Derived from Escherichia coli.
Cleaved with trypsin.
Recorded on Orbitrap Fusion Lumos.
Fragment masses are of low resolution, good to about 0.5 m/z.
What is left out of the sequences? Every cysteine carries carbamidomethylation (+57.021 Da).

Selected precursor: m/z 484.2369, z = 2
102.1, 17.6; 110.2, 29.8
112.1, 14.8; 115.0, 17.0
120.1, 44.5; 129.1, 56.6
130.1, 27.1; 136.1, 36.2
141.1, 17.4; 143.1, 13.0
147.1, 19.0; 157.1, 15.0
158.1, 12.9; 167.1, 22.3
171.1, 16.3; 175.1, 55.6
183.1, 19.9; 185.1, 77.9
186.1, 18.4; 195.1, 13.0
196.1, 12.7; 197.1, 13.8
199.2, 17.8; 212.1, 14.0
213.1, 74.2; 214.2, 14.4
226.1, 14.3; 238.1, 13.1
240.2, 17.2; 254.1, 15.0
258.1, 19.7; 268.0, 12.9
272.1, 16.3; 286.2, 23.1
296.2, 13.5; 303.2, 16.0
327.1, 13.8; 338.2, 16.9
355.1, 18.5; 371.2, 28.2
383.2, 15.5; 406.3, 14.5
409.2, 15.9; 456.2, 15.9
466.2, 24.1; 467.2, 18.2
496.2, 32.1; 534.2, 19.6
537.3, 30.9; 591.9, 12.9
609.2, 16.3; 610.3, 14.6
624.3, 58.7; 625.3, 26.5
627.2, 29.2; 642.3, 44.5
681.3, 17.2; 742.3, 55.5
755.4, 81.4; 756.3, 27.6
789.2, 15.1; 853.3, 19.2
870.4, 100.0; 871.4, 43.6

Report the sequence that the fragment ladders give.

For the precursor at m/z 484.2369 in charge state 2+, the neutral mass is 966.459 Da.

y-ion series, C-terminus onward, starting at 19.018 (water plus a proton):
y1 147.1: +128.1 = K/Q
y2 303.2: +156.1 = R
y3 466.2: +163.0 = Y
y4 537.3: +71.1 = A
y5 624.3: +87.0 = S
y6 755.4: +131.1 = M
y7 870.4: +115.0 = D
Beyond the last y ion, up to the whole peptide (MH+): 97.1 = P

The peptide that matches is PDMSAYRK, with a calculated mass of 966.459 Da. The steps do not tell K from Q, so the letters chosen there are not shown by the ladders.

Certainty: very high
Fragment assignments: y1-H2O 129.1; immonium Y 136.1; y1 147.1; a2 185.1; b2-H2O 195.1; b2 213.1; y2-NH3 286.2; y2 303.2; y3 466.2; y4 537.3; y5 624.3; y5 iso1 625.3; y6 755.4; y6 iso1 756.3; y7-NH3 853.3; y7 870.4; y7 iso1 871.4